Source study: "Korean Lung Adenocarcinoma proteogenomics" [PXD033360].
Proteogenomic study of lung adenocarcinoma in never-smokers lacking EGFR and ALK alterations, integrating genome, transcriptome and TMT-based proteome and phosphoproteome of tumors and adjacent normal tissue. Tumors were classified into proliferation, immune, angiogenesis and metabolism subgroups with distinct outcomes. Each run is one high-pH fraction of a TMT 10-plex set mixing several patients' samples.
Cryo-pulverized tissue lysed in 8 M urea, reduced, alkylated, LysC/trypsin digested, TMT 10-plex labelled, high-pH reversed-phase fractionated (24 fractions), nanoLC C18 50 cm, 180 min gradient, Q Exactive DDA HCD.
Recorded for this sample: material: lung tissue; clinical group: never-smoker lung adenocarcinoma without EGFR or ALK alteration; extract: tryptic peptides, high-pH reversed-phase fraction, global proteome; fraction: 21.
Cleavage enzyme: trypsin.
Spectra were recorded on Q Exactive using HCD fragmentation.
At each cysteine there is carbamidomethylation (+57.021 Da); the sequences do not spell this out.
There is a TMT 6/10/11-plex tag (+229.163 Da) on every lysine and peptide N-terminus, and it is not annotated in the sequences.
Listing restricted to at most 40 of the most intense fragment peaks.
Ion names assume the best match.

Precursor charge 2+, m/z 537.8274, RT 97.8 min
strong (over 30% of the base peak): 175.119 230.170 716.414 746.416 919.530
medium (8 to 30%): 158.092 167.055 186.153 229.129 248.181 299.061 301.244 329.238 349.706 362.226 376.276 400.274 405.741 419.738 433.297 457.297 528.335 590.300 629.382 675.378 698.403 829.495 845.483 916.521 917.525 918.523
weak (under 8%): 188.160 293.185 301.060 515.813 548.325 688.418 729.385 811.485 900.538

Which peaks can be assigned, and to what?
[(158.09, "y1-NH3"), (175.12, "y1"), (229.13, "y2-NH3"), (230.17, "intact tag"), (301.24, "a1"), (329.24, "b1"), (400.27, "b2"), (457.30, "b3"), (528.34, "b4"), (629.38, "b5"), (675.38, "y7"), (688.42, "a6"), (698.40, "b6-H2O"), (716.41, "b6"), (729.39, "y8-NH3"), (746.42, "y8"), (811.49, "b7-H2O"), (829.50, "b7"), (900.54, "b8")]

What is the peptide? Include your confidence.
- VAGATSIAR (0.99)